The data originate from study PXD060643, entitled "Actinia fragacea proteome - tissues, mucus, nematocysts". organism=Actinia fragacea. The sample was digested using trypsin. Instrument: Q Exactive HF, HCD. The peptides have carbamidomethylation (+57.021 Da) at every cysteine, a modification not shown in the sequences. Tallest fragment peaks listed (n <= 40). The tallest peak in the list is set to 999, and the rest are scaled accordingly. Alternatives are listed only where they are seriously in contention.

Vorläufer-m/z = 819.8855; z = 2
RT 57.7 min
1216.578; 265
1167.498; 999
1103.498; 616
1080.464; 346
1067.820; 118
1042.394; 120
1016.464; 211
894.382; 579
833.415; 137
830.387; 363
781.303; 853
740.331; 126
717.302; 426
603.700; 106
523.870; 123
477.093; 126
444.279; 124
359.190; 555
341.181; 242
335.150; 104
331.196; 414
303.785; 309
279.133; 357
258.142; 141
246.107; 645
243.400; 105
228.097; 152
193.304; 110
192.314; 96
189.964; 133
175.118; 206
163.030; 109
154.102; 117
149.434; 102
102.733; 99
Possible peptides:
1) TSGLISWLGNM[Oxidation]QCR (0.99)
Modifications: oxidation on M11
Elemental formula: C68H111N21O22S2
Matched intensity: 74%
Order not fixed by the main ion series: T1-G3, G9-Q12
Ions assigned:
- y1, 175.118
- y2, 335.150
- y6, 781.303
- y7, 894.382
- y8, 1080.464
- y9, 1167.498
- b3, 246.107
- b4, 359.190
- y6-CH4SO, 717.302
- y7-CH4SO, 830.387
- y8-CH4SO, 1016.464
- y9-CH4SO, 1103.498
- y10-CH4SO, 1216.578
- b3-H2O, 228.097
- b4-H2O, 341.181
- a4, 331.196
- int(SGL), 258.142